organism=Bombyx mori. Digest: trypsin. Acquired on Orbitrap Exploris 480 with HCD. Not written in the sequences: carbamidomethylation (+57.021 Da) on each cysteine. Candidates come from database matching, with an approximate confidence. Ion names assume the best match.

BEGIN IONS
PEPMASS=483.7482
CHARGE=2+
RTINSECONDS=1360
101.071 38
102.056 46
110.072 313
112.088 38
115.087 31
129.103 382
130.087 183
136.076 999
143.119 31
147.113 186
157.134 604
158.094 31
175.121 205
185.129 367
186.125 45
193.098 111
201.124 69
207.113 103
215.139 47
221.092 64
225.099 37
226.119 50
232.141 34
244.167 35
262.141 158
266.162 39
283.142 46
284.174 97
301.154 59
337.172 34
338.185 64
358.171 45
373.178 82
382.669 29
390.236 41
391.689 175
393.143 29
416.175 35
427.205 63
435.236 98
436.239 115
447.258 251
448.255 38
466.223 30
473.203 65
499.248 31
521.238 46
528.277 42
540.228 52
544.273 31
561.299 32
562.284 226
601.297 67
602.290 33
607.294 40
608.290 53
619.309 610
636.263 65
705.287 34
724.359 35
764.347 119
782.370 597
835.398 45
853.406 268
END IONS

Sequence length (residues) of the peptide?
Length: 9 residues.

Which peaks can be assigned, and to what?
129.10: y1-18
130.09: y1-17
136.08: Y immonium
147.11: y1
157.13: a2
185.13: b2
186.13: internal GK
193.10: internal YG-28
221.09: internal YG
262.14: y2
301.15: y6-18^2
358.17: internal GDGK
390.24: y3
391.69: y7^2
393.14: internal YGDG
416.18: internal DGKD
427.21: y8^2
447.26: y4
544.27: y5-18
562.28: y5
601.30: y6-18
619.31: y6
782.37: y7
835.40: y8-18
853.41: y8

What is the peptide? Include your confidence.
LAYGDGKDK [99%]

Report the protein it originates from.
30K protein 3 (H9B436), residues 130 to 138; it is shared, with other genes numbering 1.

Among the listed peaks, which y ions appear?
y1, y2, y3, y4, y5, y6, y7 and y8.

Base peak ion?
m/z 136.076 is due to Y immonium, that is, the immonium ion of tyrosine.

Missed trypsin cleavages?
The chain stayed uncut after K7, which makes 1.